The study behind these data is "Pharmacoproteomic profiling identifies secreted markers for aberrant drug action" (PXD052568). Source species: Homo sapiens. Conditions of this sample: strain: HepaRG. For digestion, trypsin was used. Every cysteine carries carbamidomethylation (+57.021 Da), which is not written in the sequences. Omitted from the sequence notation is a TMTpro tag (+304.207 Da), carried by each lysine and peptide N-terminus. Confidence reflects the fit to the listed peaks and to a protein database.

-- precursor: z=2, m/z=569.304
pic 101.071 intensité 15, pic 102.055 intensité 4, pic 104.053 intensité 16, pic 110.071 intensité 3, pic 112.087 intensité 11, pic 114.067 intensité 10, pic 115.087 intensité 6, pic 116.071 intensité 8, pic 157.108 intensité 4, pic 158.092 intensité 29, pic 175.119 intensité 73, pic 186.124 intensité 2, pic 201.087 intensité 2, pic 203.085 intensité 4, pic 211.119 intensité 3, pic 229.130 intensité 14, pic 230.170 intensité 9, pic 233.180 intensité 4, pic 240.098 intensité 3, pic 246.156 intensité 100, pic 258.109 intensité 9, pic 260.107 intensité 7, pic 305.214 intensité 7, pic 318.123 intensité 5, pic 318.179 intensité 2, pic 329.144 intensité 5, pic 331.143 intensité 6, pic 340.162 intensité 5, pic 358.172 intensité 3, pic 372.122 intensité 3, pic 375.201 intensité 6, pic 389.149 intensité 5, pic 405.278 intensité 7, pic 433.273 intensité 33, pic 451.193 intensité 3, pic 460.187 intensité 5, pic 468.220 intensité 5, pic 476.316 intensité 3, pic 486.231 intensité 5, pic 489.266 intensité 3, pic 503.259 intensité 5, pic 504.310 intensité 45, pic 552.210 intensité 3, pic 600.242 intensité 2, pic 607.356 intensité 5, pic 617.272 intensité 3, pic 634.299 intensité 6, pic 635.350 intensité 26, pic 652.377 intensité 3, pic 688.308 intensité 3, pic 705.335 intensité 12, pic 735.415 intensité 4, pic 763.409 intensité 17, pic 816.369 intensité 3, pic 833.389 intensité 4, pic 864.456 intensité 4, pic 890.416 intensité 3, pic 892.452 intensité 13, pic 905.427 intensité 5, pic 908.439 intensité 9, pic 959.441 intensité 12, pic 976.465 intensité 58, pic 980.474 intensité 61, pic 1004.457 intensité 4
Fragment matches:
- y1, 175.119
- y2, 246.156
- y3, 375.201
- y4, 503.259
- y5, 634.299
- y6, 705.335
- b1, 433.273
- b2, 504.310
- b3, 635.350
- b4, 763.409
- b5, 892.452
- y1-H2O, 157.108
- y1-NH3, 158.092
- y2-NH3, 229.130
- y3-NH3, 358.172
- y4-NH3, 486.231
- y5-NH3, 617.272
- y6-NH3, 688.308
- a1, 405.278
- a2, 476.316
- a3, 607.356
- a4, 735.415
- a5, 864.456
- internal-EA, 201.087
- internal-AM, 203.085
- internal-QE-H2O, 240.098
- internal-QE, 258.109
- internal-MQ, 260.107
- internal-QEA, 329.144
- internal-AMQ, 331.143
- internal-MQE, 389.149
- internal-AMQE, 460.187
- immonium Q, 101.071
- immonium E, 102.055
- immonium M, 104.053
- immonium R-NH3, 112.087
- whole tag, 305.214
Suggested sequence: QAMQEAR
Confidence in the match: 0.99
Mods: only the fixed ones; Theoretical neutral mass: 1136.5933 Da; Bond coverage: 6 of 6; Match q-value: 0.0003; Protein: Single-pass membrane and coiled-coil domain-containing protein 4 (SMCO4, Q9NRQ5); Location: 21-27; Organism: Homo sapiens; Measured neutral mass: 1136.593 Da; Residues the ladder does not order: none